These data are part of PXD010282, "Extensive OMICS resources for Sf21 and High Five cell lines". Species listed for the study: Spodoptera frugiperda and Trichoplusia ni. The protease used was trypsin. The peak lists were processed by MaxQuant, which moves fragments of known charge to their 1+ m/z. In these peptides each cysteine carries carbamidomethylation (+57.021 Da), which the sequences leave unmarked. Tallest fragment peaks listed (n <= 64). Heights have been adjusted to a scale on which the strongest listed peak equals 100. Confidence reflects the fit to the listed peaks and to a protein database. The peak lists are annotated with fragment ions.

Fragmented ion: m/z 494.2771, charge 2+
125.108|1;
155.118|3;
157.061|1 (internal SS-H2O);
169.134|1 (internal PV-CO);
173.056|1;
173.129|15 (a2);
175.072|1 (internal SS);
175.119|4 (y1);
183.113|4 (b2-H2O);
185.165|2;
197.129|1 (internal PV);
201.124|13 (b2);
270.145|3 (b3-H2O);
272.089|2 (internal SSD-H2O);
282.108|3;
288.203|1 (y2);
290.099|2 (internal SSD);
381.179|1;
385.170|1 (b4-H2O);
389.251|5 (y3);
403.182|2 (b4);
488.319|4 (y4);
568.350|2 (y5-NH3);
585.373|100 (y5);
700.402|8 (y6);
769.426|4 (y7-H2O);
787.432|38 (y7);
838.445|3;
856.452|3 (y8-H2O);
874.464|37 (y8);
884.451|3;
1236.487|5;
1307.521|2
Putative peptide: LSSDPVTLR
Chance of being right: 50%
Other contenders: LSSDPVTIR 50%
Mass alone cannot separate the I and L versions.